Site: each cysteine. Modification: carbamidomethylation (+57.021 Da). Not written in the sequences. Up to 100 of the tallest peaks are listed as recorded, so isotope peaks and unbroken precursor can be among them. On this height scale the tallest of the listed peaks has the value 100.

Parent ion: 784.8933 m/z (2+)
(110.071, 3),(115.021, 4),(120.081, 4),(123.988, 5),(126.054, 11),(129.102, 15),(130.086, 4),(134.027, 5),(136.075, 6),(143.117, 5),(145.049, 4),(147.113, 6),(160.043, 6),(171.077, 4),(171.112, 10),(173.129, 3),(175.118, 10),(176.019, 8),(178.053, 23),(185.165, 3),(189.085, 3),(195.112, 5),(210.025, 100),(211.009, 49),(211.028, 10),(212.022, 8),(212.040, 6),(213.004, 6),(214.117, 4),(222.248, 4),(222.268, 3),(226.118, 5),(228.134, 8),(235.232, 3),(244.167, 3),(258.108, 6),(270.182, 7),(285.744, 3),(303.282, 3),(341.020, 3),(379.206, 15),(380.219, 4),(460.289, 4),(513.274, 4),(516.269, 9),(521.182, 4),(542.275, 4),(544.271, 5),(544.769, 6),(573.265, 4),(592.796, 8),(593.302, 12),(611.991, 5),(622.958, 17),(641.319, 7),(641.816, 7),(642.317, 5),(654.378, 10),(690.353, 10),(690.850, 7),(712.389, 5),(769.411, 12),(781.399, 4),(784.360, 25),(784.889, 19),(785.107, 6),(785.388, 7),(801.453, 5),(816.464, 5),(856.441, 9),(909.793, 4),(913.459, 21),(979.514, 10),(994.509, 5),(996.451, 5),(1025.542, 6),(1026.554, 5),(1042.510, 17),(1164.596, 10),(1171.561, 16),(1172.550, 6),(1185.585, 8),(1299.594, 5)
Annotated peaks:
175.12 y1
379.21 y3
516.27 y4
712.39 y6
769.41 y7
856.44 y8
913.46 y9
1042.51 y10
1171.56 y11
1299.59 y12
171.11 b2
270.18 b3
1172.55 b12-18
143.12 a2
784.89 precursor^2
110.07 imm. H
120.08 imm. F
785.39 precursor^2 iso1
Possible sequences:
* GLVQEEGSGPVHGFR - 99%
Modified residues: none | Molecular formula: C68H105N21O22 | Precursor error: -1.4 ppm | Explained intensity: 24% | Bond coverage: 11 of 14 | Neutral mass: 1567.772 Da | Order not fixed by the main ion series: G1-L2, P10-V11, G13-F14

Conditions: The biological material was derived from Arabidopsis thaliana. Digestion: trypsin.